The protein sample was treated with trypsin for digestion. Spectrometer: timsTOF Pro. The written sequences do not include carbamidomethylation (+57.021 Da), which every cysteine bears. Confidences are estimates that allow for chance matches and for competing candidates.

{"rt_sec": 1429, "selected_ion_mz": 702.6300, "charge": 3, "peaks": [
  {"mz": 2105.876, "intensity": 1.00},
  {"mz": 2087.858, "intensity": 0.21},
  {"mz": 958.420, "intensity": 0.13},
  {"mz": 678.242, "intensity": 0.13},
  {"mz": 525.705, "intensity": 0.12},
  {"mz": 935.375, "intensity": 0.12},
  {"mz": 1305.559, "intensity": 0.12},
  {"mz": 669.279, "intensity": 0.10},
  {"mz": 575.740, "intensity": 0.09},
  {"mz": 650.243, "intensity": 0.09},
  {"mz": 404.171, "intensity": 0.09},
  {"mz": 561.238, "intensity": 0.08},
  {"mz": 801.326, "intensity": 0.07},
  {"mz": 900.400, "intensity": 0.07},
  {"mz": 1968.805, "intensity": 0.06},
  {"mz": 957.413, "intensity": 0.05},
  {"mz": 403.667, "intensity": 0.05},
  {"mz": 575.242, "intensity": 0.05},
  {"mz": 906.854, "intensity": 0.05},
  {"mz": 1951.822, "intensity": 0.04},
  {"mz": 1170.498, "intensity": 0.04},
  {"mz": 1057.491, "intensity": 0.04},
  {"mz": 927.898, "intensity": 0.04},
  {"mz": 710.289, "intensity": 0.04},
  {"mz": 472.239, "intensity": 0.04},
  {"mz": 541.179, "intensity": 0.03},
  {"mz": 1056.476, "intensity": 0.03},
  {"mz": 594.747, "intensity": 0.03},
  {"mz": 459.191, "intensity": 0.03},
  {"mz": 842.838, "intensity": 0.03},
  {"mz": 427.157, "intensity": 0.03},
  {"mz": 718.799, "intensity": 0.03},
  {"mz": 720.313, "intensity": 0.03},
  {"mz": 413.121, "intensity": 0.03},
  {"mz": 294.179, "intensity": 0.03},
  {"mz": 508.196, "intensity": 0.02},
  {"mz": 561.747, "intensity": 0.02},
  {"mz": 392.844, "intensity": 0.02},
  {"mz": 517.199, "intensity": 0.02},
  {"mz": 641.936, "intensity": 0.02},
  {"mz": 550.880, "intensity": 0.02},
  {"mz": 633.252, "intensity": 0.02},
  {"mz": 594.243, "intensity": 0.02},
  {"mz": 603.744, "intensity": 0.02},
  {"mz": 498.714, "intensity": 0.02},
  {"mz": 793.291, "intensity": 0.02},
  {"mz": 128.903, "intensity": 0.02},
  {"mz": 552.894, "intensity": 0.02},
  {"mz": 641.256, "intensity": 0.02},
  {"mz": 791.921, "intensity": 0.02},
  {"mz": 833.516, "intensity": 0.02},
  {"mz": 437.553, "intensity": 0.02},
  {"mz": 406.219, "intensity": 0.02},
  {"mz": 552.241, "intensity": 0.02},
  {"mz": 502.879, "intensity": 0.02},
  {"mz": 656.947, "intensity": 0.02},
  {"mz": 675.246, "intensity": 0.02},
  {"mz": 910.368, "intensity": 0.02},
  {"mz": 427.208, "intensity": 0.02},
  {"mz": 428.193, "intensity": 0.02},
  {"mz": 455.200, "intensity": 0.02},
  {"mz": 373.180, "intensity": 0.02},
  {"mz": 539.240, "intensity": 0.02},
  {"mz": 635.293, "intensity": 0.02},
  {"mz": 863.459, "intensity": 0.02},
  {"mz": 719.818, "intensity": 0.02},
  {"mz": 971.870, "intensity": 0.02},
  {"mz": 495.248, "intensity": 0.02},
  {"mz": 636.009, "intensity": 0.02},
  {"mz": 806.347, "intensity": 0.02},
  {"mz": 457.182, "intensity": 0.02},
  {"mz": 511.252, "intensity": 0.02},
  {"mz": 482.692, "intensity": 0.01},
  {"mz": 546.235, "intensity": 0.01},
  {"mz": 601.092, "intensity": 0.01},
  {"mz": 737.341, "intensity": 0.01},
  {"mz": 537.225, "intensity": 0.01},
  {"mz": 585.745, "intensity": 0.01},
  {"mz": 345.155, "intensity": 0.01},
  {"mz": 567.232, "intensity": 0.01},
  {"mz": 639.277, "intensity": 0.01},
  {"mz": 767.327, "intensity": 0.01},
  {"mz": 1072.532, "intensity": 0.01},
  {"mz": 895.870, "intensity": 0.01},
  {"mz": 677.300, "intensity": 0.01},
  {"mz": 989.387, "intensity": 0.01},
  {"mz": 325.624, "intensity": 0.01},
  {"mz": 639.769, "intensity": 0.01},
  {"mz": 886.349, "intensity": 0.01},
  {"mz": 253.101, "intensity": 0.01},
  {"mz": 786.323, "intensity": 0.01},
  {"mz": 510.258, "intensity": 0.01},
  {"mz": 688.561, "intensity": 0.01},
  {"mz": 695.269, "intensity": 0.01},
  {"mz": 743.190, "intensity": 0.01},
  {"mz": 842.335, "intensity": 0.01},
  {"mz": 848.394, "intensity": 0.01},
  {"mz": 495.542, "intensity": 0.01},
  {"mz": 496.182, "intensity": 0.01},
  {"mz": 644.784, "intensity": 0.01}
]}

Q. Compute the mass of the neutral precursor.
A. In daltons, 2104.868, from (m/z − 1.00728) × 3.

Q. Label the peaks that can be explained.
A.
294.18,y2
403.67,b6^2+
413.12,b3
459.19,b7-18^2+
472.24,int. KEDV
510.26,y4
517.20,b8-17^2+
525.71,b8^2+
541.18,b4
575.24,b9^2+
594.75,b10-18^2+
603.74,b10^2+
644.78,b11-17^2+
650.24,a5
656.95,y16^3+
678.24,b5
710.29,b12-17^2+
718.80,b12^2+
801.33,y6
806.35,b6
842.34,b14^2+
900.40,y7
906.85,b15^2+
935.38,b7
957.41,y8
971.87,b16-17^2+
1056.48,y9
1305.56,b11
1951.82,y16-17
1968.81,y16
2105.88,parent

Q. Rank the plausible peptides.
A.
- HDCQHKEDVGVMCSEFK (confidence 99%)